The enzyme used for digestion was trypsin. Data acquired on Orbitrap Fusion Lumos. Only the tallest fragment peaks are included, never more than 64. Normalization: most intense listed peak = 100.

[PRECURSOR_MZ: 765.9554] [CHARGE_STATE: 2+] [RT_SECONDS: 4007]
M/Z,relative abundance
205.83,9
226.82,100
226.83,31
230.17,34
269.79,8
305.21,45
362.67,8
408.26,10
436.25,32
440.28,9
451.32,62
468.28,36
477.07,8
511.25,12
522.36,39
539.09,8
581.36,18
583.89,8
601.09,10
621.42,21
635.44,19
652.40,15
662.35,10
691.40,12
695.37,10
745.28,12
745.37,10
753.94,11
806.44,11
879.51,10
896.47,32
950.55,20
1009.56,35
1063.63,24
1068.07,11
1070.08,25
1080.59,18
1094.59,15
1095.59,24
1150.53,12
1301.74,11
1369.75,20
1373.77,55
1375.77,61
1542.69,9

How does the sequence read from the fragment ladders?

With m/z 765.9554 and charge 2+, the precursor has a neutral mass of 1529.896 Da.

In the y series, reading runs from the C-terminus and begins at water plus a proton (19.018):
y1 451.32: +432.30 = K(+304.21)
y2 522.36: +71.04 = A
y3 635.44: +113.08 = L/I
y5 879.51: +244.07 = tentatively D + E, or M(+15.99) + P, order unknown
y6 950.55: +71.04 = A
y7 1063.63: +113.08 = L/I
Gap from the last y ion to MH+: 467.27 = Y with the terminal +304.21

Reading the b ions from the N-terminus, with a proton (1.007) as the start:
b1 468.28: +467.27 = Y with the terminal +304.21
b2 581.36: +113.08 = L/I
b3 652.40: +71.04 = A
b5 896.47: +244.07 = tentatively D + E, or M(+15.99) + P, order unknown
b6 1009.56: +113.09 = L/I
b7 1080.59: +71.03 = A
Going from the last b ion to the whole peptide (MH+ minus water): 432.30 = K(+304.21)

That gives [+304.2071]-YLA<gap 244.07>LAK[+304.2071]; these steps do not settle the rest. Read L as L or I.

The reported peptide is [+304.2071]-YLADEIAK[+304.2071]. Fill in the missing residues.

DE accounts for the 244.07 gap (calc. 244.070).
Calculated mass 1529.895 Da; observed 1529.896 Da.

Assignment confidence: 99%
Peak labels: intact tag = 305.21, a1 = 440.28, y1 = 451.32, b1 = 468.28, y2 = 522.36, b2 = 581.36, y3 = 635.44, b3 = 652.40, y5 = 879.51, b5 = 896.47, y6 = 950.55, b6 = 1009.56, y7 = 1063.63, b7 = 1080.59